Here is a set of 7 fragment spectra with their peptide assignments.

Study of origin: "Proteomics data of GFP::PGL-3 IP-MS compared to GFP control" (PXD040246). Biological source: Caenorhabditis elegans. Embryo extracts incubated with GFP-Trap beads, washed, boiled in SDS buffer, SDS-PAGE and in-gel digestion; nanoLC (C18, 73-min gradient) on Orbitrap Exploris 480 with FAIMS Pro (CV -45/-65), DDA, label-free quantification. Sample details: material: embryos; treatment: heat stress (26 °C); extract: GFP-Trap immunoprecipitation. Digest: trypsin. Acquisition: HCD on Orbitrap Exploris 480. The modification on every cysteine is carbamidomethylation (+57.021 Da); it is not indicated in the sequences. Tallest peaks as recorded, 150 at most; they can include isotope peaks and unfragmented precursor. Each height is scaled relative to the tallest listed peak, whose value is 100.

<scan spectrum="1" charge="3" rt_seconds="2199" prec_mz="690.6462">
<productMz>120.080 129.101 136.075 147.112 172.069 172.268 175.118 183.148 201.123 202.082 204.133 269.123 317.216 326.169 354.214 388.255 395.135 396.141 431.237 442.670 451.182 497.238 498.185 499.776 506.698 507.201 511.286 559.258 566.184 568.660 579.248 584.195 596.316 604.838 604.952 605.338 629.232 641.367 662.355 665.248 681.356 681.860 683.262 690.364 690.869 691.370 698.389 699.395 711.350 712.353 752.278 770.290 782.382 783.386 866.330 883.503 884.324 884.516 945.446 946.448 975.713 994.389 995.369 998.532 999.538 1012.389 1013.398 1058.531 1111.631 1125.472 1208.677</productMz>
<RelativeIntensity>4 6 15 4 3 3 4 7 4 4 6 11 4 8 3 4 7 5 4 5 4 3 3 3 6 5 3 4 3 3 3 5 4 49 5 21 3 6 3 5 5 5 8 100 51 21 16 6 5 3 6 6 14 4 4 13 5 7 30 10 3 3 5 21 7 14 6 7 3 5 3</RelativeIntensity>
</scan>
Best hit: EDHSDVSNQLYACYAIGK
Reliability: 99%
Runners-up: nothing close
Intensity explained: 34%; Bond coverage: 12 of 17; Source protein: V-type proton ATPase subunit B 1 (vha-12, Q19626)
Assigned peaks: 129.101 = y1-H2O, 136.075 = Y immonium, 147.112 = y1, 202.082 = internal-SN, 204.133 = y2, 317.216 = y3, 388.255 = y4, 395.135 = internal-YAC, 442.670 = b8^2+, 498.185 = b9-NH3^2+, 506.698 = b9^2+, 507.201 = b9^2+ M+1, 566.184 = b5-H2O, 584.195 = b5, 665.248 = b6-H2O, 683.262 = b6, 711.350 = y6, 712.353 = y6 M+1, 752.278 = b7-H2O, 770.290 = b7, 782.382 = y7, 783.386 = y7 M+1, 866.330 = b8-H2O, 884.324 = b8, 945.446 = y8, 946.448 = y8 M+1, 994.389 = b9-H2O, 995.369 = b9-NH3, 1012.389 = b9, 1013.398 = b9 M+1, 1058.531 = y9, 1125.472 = b10

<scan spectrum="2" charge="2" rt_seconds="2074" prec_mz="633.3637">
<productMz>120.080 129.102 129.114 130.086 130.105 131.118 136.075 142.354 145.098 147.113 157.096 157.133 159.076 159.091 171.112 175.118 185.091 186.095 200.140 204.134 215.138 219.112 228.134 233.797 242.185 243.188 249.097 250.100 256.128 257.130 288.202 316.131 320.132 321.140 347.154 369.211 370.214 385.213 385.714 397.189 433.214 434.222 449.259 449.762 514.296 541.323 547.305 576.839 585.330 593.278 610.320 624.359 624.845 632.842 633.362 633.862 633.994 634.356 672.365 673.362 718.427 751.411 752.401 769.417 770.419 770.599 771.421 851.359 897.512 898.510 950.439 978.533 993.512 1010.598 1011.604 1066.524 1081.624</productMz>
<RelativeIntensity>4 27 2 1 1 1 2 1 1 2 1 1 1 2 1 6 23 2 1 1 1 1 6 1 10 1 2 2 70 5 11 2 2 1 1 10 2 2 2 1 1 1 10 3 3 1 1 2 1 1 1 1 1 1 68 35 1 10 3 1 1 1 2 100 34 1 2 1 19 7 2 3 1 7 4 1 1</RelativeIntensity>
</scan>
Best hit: (+42.01)-AAALKPSAPEIR
Reliability: 99%
Runners-up: nothing close
Intensity explained: 84%; Bond coverage: 10 of 11; Source protein: Aspartyl aminopeptidase (dnpp-1, Q19087)
Assigned peaks: 129.114 = R immonium, 157.096 = a2, 159.076 = internal-SA, 175.118 = y1, 185.091 = b2, 186.095 = b2 M+1, 228.134 = a3, 242.185 = internal-LK, 243.188 = internal-LK M+1, 256.128 = b3, 257.130 = b3 M+1, 288.202 = y2, 369.211 = b4, 370.214 = b4 M+1, 385.213 = y7^2+, 385.714 = y7^2+ M+1, 449.259 = y8^2+, 449.762 = y8^2+ M+1, 514.296 = y4, 541.323 = y10^2+, 576.839 = y11^2+, 585.330 = y5, 624.359 = precursor-H2O^2+, 624.845 = precursor-NH3^2+, 633.362 = precursor^2+, 633.862 = precursor^2+ M+1, 672.365 = y6, 751.411 = y7-H2O, 769.417 = y7, 770.419 = y7 M+1, 771.421 = y7 M+2, 897.512 = y8, 898.510 = y8 M+1, 1010.598 = y9, 1011.604 = y9 M+1, 1081.624 = y10

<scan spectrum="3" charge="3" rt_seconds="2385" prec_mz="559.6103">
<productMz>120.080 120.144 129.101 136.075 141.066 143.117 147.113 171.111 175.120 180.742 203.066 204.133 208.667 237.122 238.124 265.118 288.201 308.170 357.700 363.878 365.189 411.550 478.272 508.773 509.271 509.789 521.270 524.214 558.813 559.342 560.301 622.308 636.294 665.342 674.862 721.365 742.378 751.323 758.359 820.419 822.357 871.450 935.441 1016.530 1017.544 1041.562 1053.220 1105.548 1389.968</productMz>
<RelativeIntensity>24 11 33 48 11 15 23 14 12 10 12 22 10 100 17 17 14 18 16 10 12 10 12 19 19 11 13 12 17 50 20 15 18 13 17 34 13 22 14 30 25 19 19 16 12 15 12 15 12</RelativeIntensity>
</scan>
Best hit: TYGLHGILADDM(+15.99)GLGK
Reliability: 90%
Runners-up: nothing close
Intensity explained: 50%; Bond coverage: 9 of 15; Source protein: BTAF (TBP-associated factor) homolog (btf-1, G5EF07)
Assigned peaks: 129.101 = y1-H2O, 136.075 = Y immonium, 143.117 = internal-GL-CO, 147.113 = y1, 171.111 = internal-GL, 204.133 = y2, 237.122 = a2, 238.124 = a2 M+1, 265.118 = b2, 308.170 = internal-GLH, 365.189 = internal-GLHG, 521.270 = y5, 636.294 = y6, 742.378 = b7, 751.323 = y7, 758.359 = y8-CH4SO, 822.357 = y8, 871.450 = y9-CH4SO, 935.441 = y9, 1105.548 = y11

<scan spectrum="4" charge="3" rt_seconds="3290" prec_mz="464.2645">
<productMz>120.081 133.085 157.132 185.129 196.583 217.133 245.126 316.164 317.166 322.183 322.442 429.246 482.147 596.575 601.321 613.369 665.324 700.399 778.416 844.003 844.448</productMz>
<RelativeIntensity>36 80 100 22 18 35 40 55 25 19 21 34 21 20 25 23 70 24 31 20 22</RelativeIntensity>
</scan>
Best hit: ALPFAIIGSNM(+15.99)LK
Reliability: 90%
Runners-up: nothing close
Intensity explained: 64%; Bond coverage: 4 of 12; Source protein: Septin (unc-59, Q9U334)
Assigned peaks: 120.081 = F immonium, 157.132 = a2, 185.129 = b2, 217.133 = internal-PF-CO, 245.126 = internal-PF, 316.164 = internal-PFA, 317.166 = internal-PFA M+1, 429.246 = b4, 613.369 = b6, 665.324 = y6, 778.416 = y7

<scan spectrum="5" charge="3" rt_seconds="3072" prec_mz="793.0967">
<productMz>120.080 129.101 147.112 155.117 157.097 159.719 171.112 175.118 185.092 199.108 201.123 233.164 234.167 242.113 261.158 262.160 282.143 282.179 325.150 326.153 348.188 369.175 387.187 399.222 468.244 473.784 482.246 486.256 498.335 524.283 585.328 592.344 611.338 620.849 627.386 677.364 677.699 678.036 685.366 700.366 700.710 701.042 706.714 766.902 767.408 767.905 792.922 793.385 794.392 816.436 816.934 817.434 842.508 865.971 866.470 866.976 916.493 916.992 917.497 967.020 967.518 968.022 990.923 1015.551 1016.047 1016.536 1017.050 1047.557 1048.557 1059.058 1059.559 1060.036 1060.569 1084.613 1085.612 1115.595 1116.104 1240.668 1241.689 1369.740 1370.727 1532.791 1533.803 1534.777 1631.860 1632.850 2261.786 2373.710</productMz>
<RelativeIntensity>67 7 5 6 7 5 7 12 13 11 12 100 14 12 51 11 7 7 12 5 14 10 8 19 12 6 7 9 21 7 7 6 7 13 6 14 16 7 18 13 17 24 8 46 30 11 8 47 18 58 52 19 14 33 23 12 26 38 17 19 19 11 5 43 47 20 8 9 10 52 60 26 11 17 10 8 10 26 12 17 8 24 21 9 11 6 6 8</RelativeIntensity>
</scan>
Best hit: FLSPTTVVYEGVNQSKEPLLR
Reliability: 99%
Runners-up: nothing close
Intensity explained: 74%; Bond coverage: 16 of 20; Source protein: Eukaryotic translation initiation factor 3 subunit L (eif-3.L, Q95QW0)
Assigned peaks: 120.080 = F immonium, 129.101 = internal-GV-CO, 157.097 = internal-GV, 171.112 = internal-PT-CO, 175.118 = y1, 185.092 = internal-SP, 199.108 = internal-PT, 201.123 = internal-LS, 233.164 = a2, 234.167 = a2 M+1, 261.158 = b2, 262.160 = b2 M+1, 348.188 = b3, 387.187 = internal-SPTT, 399.222 = internal-LSPT, 498.335 = y4, 592.344 = y10^2+, 620.849 = y11^2+, 627.386 = y5, 677.364 = y18^3+, 677.699 = y18^3+ M+1, 678.036 = y18^3+ M+2, 685.366 = y12^2+, 766.902 = y13^2+, 767.408 = y13^2+ M+1, 767.905 = y13^2+ M+2, 816.436 = y14^2+, 816.934 = y14^2+ M+1, 817.434 = y14^2+ M+2, 842.508 = y7, 865.971 = y15^2+, 866.470 = y15^2+ M+1, 866.976 = y15^2+ M+2, 916.493 = y16^2+, 916.992 = y16^2+ M+1, 917.497 = y16^2+ M+2, 967.020 = y17^2+, 967.518 = y17^2+ M+1, 968.022 = y17^2+ M+2, 1015.551 = y18^2+, 1016.047 = y18^2+ M+1, 1059.058 = y19^2+, 1059.559 = y19^2+ M+1, 1084.613 = y9, 1085.612 = y9 M+1, 1115.595 = y20^2+, 1116.104 = y20^2+ M+1, 1369.740 = y12, 1532.791 = y13, 1533.803 = y13 M+1, 1631.860 = y14, 1632.850 = y14 M+1

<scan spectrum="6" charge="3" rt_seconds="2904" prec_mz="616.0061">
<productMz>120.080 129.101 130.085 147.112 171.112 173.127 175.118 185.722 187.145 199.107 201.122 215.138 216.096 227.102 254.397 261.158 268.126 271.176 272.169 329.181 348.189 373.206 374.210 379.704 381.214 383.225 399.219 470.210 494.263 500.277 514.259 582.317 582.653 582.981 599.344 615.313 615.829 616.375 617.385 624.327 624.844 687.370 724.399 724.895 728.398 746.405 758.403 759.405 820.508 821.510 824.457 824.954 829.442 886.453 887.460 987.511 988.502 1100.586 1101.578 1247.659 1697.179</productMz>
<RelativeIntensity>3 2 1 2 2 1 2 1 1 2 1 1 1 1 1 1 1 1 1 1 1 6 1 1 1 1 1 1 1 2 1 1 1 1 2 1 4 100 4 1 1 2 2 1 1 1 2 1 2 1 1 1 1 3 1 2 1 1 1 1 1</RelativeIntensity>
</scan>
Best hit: TPSLTVFLTGAAAKDPEK
Reliability: 99%
Runners-up: nothing close
Intensity explained: 32%; Bond coverage: 13 of 17; Source protein: DNA-directed RNA polymerase II subunit RPB1 (ama-1, P16356)
Assigned peaks: 120.080 = F immonium, 129.101 = y1-H2O, 130.085 = y1-NH3, 147.112 = y1, 171.112 = a2, 173.127 = internal-SL-CO, 187.145 = internal-LT-CO, 199.107 = b2, 201.122 = internal-SL, 215.138 = internal-LT, 227.102 = internal-PE, 261.158 = internal-FL, 268.126 = b3-H2O, 271.176 = internal-AAK, 348.189 = internal-TVF, 373.206 = y3, 374.210 = y3 M+1, 379.704 = y7^2+, 381.214 = b4-H2O, 399.219 = b4, 494.263 = y10^2+, 500.277 = b5, 582.317 = y17^3+, 582.653 = y17^3+ M+1, 599.344 = b6, 624.327 = y12^2+, 687.370 = y6, 724.399 = y14^2+, 724.895 = y14^2+ M+1, 728.398 = b7-H2O, 746.405 = b7, 758.403 = y7, 759.405 = y7 M+1, 824.457 = y16^2+, 824.954 = y16^2+ M+1, 829.442 = y8, 886.453 = y9, 887.460 = y9 M+1, 987.511 = y10, 1100.586 = y11, 1247.659 = y12

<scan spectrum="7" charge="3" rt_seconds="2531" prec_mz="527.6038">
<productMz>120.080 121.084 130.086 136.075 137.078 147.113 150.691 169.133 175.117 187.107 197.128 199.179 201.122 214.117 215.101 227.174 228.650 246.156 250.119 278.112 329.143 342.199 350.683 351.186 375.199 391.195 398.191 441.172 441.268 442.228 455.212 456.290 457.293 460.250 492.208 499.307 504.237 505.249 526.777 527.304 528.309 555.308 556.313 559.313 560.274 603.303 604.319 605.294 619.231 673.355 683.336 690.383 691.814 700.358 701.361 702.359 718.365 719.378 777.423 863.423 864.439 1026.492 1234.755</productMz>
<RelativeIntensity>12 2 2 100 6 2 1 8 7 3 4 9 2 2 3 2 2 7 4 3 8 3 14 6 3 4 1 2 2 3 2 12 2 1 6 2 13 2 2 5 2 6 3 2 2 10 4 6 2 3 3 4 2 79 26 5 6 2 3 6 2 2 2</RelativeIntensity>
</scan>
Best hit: IIDVNYYPVEEAR
Reliability: 99%
Runners-up: nothing close
Intensity explained: 80%; Bond coverage: 11 of 12; Source protein: Ribonucleoside-diphosphate reductase large subunit (rnr-1, Q03604)
Assigned peaks: 136.075 = Y immonium, 137.078 = Y immonium M+1, 169.133 = internal-PV-CO, 175.117 = y1, 187.107 = internal-DV-CO, 197.128 = internal-PV, 199.179 = a2, 214.117 = internal-VN, 215.101 = internal-DV, 227.174 = b2, 246.156 = y2, 250.119 = internal-NY-CO, 278.112 = internal-NY, 329.143 = internal-DVN, 342.199 = b3, 350.683 = y6^2+, 351.186 = y6^2+ M+1, 375.199 = y3, 441.172 = internal-NYY, 441.268 = b4, 442.228 = internal-IDVN, 455.212 = internal-PVEE, 492.208 = internal-DVNY, 504.237 = y4, 555.308 = b5, 556.313 = b5 M+1, 603.303 = y5, 683.336 = y6-NH3, 700.358 = y6, 701.361 = y6 M+1, 702.359 = y6 M+2, 718.365 = b6, 863.423 = y7, 1026.492 = y8